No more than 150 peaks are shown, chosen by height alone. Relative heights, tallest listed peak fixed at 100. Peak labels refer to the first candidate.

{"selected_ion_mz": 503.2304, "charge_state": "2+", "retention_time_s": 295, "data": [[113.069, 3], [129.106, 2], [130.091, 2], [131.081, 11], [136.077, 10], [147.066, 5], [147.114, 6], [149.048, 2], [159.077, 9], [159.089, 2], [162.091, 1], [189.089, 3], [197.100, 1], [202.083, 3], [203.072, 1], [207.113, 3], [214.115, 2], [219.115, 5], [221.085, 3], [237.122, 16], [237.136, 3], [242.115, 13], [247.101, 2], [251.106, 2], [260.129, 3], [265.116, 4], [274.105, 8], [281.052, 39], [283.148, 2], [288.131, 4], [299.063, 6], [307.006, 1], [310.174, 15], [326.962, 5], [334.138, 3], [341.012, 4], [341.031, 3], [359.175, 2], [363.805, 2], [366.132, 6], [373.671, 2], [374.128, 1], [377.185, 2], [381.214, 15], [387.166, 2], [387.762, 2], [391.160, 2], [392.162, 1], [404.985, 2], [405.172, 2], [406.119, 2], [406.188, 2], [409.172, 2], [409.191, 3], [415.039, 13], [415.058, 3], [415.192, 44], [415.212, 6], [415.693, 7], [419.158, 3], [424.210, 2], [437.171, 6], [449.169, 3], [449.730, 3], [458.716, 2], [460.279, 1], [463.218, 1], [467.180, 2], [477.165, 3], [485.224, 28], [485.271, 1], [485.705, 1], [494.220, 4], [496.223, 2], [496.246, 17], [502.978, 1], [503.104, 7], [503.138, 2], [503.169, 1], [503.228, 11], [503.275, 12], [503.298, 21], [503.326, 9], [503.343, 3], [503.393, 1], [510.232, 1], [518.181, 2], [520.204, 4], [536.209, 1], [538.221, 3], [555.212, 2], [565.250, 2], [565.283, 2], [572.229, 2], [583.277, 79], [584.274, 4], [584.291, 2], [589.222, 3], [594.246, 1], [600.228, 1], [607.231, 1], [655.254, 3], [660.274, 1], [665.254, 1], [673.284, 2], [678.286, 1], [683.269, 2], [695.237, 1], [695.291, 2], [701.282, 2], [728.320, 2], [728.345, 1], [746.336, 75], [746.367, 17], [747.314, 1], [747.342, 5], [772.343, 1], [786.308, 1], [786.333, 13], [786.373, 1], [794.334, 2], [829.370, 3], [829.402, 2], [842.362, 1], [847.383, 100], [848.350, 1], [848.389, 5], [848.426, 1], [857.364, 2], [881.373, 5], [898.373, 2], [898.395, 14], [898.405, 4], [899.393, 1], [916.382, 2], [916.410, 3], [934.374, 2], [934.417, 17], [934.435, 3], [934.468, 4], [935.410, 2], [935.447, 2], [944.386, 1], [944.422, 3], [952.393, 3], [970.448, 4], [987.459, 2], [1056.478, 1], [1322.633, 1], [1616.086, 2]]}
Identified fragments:
147.114	y_1
310.174	y_2
381.214	y_3
496.246	y_4
583.277	y_5
746.336	y_6
373.671	y_6 2+
847.383	y_7
934.417	y_8
159.077	b_2
260.129	b_3
728.320	y_6-H2O
829.370	y_7-H2O
415.192	y_7-H2O 2+
916.410	y_8-H2O
242.115	b_3-H2O
405.172	b_4-H2O
607.231	b_6-H2O
131.081	a_2
494.220	p-H2O 2+
503.228	p 2+
189.089	int(ST)
237.122	int(TY-CO)
265.116	int(TY)
274.105	int(SDA)
366.132	int(YSD)
437.171	int(YSDA)
467.180	int(TYSD)
136.077	imm Y
415.693	y_7-H2O 2+ 13C
747.342	y_6 13C
848.389	y_7 13C
Ranking: {"ASTYSDAYK": "confident"}
Modified residues: none
Molecular formula: C44H64N10O17
Calculated mass: 1004.4451 Da
Error: +1.1 ppm
Explained intensity: 55%
Bond coverage: 8 of 8
Residues the ladder does not order: none

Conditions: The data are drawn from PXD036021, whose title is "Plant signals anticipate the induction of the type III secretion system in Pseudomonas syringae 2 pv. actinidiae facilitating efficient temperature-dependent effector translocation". Sample origin: Pseudomonas syringae. Recorded for this sample: material: culture supernatant (secretome); medium: hrp-inducing minimal medium (HIM). Enzyme used for proteolysis: trypsin. Instrument = TripleTOF 5600.